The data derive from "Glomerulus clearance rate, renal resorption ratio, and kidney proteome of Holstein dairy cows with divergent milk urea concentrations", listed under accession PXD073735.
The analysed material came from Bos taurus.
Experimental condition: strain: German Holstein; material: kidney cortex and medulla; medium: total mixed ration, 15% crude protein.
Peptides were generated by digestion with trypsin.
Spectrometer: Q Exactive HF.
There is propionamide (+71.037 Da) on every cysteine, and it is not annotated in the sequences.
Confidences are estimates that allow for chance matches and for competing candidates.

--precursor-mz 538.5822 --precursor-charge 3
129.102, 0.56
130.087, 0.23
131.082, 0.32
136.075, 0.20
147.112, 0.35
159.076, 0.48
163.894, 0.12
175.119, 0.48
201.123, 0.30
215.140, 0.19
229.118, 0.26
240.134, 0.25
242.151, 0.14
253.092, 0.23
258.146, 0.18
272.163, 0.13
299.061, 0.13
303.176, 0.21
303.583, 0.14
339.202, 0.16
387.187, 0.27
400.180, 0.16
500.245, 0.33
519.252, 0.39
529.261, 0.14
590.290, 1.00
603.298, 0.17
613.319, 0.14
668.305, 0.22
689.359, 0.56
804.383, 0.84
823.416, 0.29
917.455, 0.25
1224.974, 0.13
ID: NKEQLSDMM[Oxidation]M[Oxidation]LNK
Confidence: 85%
Could also be: NKEQLSDM[Oxidation]M[Oxidation]MLNK 5%; NKEQLSDM[Oxidation]MM[Oxidation]LNK 5%
Mods: oxidation on M9 and oxidation on M10 | Matched intensity: 23% | Bonds covered: 6 of 12 | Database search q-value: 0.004 | Species: Bos taurus | Neutral mass: 1612.725 Da | Stretches of unproven order: N1-Q4, S6-D7, M9-L11
Matched peaks, taking the likeliest candidate: 129.102 (y1-18) | 147.112 (y1) | 500.245 (b4) | 131.082 (y2^2) | 130.087 (y1-17) | 668.305 (y5) | 400.180 (y6^2) | 613.319 (b5)